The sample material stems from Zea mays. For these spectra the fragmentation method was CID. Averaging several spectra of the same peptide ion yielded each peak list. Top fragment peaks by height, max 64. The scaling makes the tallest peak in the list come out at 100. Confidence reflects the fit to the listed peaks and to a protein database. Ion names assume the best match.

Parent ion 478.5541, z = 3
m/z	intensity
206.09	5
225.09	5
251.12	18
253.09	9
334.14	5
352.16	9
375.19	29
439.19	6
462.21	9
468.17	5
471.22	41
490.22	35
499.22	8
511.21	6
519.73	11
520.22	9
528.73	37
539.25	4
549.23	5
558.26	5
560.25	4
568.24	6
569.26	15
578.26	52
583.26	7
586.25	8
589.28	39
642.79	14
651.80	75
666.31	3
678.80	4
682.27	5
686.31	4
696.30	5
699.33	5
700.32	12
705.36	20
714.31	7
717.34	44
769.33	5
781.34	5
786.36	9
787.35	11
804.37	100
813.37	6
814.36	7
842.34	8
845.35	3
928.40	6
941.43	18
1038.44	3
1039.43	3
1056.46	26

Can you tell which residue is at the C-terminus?
That is arginine (R).

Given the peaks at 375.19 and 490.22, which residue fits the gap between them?
Gap of 115.03 observed, consistent with residue mass 115.03 for aspartate (D).

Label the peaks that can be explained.
375.19: y3 +AER, 490.22: y4 +D, 589.28: y5 +V, 717.34: y6 +Q, 804.37: y7 +S, 941.43: y8 +H, 471.22: y8^2, 1056.46: y9 +D, 528.73: y9^2, 578.26: y10^2 +V, 651.80: y11^2 +F, 845.35: b7, 699.33: y6-18, 700.32: y6-17, 786.36: y7-18, 787.35: y7-17, 462.21: y8-18^2, 1038.44: y9-18, 1039.43: y9-17, 519.73: y9-18^2, 520.22: y9-17^2, 569.26: y10-18^2, 642.79: y11-18^2, 251.12: a2, 225.09: int. HS, 253.09: int. DH, 352.16: int. VDH, 439.19: int. VDHS, 468.17: int. DHSQ, 499.22: int. FVDH

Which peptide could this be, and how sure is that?
* MFVDHSQVDAER (99%)

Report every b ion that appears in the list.
b7.

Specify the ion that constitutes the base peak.
Assignment for m/z 804.37: y7, i.e. the last 7 residues (SQVDAER), charge 1+.

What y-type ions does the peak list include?
y3, y4, y5, y6, y7, y8, y9, y10 and y11.